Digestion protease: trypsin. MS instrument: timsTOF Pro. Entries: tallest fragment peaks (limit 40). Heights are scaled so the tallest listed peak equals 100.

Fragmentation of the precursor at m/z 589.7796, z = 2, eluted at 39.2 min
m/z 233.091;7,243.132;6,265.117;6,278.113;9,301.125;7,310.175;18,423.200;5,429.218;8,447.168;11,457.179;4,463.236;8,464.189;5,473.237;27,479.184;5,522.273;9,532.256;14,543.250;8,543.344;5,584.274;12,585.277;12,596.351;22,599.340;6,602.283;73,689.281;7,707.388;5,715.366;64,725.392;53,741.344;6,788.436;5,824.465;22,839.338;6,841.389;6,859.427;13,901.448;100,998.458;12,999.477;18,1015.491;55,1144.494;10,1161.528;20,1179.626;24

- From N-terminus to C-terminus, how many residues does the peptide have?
  Its length is 8 residues.

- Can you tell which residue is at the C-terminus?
  Lysine [K].

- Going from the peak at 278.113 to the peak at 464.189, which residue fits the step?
  Subtraction gives 186.076, which matches the residue mass of tryptophan (W) (186.079).

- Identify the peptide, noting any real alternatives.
    YNWLEYYK, 99%

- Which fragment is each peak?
  internal-LE (243.132); b2 (278.113); y2 (310.175); b3-NH3 (447.168); b3 (464.189); y3 (473.237); y4-H2O (584.274); y4 (602.283); b5-NH3 (689.281); y5 (715.366); y6 (901.448); y7-NH3 (998.458); y7 (1015.491)